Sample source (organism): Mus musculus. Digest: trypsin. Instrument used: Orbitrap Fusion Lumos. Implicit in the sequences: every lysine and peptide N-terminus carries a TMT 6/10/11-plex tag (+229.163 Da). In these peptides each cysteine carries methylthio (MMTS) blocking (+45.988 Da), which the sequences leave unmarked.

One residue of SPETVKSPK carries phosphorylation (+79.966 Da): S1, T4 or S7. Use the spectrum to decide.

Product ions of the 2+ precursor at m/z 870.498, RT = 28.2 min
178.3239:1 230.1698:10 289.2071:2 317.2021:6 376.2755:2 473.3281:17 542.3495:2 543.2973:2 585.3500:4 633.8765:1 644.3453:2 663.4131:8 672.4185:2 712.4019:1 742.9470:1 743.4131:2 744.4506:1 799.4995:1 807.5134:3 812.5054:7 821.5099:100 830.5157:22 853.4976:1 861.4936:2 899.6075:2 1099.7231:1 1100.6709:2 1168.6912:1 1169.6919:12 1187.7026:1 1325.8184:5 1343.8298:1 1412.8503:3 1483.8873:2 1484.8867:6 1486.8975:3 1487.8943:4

For b4 at 644.3453, b5 at 743.4131 and b6 at 1100.6709, S7 gives a match and placement on T4 gives none. The ion evidence from b1 at 317.2021, b4 at 644.3453 and b6 at 1100.6709 matches a modified S7 and not a modification on S1. Modified at S7: SPETVKS(ph)PK.

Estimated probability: 99%
Marked peaks:
230.17,tag ion
289.21,a1
317.20,b1
376.28,y1
473.33,y2
542.35,y3-H3PO4
543.30,b3
585.35,b7-H3PO4(2+)
633.88,b8-H3PO4(2+)
644.35,b4
663.41,y8-H3PO4(2+)
712.40,y8(2+)
743.41,b5
821.51,precursor-H3PO4(2+)
861.49,precursor-H2O(2+)
899.61,y4-H3PO4
1099.72,y6-H3PO4
1100.67,b6
1169.69,b7-H3PO4
1325.82,y8-H3PO4